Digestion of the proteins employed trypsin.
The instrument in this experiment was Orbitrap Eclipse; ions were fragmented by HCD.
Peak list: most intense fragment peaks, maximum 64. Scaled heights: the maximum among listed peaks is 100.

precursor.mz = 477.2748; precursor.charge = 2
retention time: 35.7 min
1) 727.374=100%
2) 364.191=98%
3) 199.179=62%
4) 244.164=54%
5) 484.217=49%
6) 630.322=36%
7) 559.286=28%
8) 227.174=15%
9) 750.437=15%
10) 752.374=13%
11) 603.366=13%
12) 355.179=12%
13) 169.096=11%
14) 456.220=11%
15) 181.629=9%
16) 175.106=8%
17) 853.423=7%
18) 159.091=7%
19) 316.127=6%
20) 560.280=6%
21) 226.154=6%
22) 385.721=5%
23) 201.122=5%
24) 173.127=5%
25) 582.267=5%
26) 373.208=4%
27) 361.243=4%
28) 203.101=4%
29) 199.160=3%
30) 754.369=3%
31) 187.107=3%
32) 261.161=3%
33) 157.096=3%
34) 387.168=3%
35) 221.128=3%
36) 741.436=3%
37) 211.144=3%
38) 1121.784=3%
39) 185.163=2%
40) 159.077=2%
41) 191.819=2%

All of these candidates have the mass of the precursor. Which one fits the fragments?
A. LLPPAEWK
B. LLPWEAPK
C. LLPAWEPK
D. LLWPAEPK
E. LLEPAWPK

LLPAWEPK, candidate C. The b and y ions that match come to 4 for A, 5 for B, 7 for C, 5 for D and 4 for E.

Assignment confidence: almost certain
Fragment assignments: 727.37 y_6+ | 364.19 y_6++ | 199.18 a_2+ | 244.16 y_2+ | 484.22 int PAWE | 630.32 y_5+ | 559.29 y_4+ | 227.17 b_2+ | 169.10 int PA | 159.09 imm. W | 316.13 int WE | 226.15 y_2-H2O+ | 373.21 y_3+ | 211.14 int LP